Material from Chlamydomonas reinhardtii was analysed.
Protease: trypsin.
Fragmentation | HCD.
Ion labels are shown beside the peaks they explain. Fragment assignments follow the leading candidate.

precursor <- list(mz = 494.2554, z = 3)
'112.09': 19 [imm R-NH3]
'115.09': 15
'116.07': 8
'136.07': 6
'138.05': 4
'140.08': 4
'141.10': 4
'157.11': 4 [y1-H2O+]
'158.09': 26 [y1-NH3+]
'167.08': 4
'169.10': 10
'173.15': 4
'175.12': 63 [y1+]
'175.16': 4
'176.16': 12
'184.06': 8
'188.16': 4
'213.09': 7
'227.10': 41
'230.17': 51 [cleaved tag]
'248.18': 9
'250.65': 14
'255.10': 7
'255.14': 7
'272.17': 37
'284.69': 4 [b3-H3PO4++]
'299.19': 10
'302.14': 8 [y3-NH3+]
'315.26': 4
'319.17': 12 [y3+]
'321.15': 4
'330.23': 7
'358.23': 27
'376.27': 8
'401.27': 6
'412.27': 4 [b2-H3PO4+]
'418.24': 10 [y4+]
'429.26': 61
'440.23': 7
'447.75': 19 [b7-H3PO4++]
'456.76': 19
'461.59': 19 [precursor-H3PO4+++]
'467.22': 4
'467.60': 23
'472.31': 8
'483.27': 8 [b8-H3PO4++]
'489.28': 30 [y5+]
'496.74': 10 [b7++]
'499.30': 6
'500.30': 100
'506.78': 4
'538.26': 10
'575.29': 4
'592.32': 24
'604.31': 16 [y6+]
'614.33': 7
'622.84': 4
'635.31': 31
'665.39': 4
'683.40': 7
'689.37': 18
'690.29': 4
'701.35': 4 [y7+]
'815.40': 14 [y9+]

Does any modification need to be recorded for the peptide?
Yes, the following: a TMT 6/10/11-plex tag on the N-terminus and phosphorylation on S1.

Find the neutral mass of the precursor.
Result 1479.744 Da; calc: (m/z − 1.00728) × 3.

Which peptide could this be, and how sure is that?
[TMT6plex]-S[Phospho]IRGGPDAVGSR, very high

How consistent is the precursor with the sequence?
The error is +3.1 ppm, given a calculated m/z of 494.2539.

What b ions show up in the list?
b7.

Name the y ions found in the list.
y1, y3, y4, y5, y6, y7 and y9.

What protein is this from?
Uncharacterized protein (CHLRE_01g025400v5, A0A2K3E6E5), residues 1433 to 1444.